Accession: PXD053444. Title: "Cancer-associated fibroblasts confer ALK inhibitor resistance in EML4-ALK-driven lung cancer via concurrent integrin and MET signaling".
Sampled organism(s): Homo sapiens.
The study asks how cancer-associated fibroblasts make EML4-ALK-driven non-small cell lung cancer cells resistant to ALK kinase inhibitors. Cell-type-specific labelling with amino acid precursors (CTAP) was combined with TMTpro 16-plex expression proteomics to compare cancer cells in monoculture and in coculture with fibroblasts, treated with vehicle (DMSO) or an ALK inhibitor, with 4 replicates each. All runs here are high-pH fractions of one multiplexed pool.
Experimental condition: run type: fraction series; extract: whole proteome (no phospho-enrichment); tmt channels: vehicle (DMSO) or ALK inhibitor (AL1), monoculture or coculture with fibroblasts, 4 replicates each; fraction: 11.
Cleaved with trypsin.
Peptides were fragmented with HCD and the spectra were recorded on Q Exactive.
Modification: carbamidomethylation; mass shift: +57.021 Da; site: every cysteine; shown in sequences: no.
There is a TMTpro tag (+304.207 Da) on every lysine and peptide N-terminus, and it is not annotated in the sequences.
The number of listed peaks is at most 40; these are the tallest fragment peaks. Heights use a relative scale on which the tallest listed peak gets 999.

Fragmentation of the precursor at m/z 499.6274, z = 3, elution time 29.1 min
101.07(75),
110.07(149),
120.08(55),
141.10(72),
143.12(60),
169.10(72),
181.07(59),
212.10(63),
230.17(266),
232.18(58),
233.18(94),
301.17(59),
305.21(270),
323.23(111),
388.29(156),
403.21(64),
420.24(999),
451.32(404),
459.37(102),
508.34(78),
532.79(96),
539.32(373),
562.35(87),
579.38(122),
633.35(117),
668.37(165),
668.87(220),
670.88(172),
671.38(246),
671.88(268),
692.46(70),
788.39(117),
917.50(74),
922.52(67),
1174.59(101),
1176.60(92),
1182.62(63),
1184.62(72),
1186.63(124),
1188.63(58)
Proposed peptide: DNRDLQK, probability 98%
Modifications: only the fixed ones; Chemical formula: C51[13C]14H111N15[15N]4O20; Matched intensity: 43%; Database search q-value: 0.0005; Neutral mass: 1495.860 Da; Residues the ladder does not order: N2-D4
Fragment assignments: imm. Q = 101.07; intact tag = 305.21; b4++ = 403.21; b1 = 420.24; y1 = 451.32; y6++ = 539.32; y2-NH3 = 562.35; y2 = 579.38; y3 = 692.46; b4-NH3 = 788.39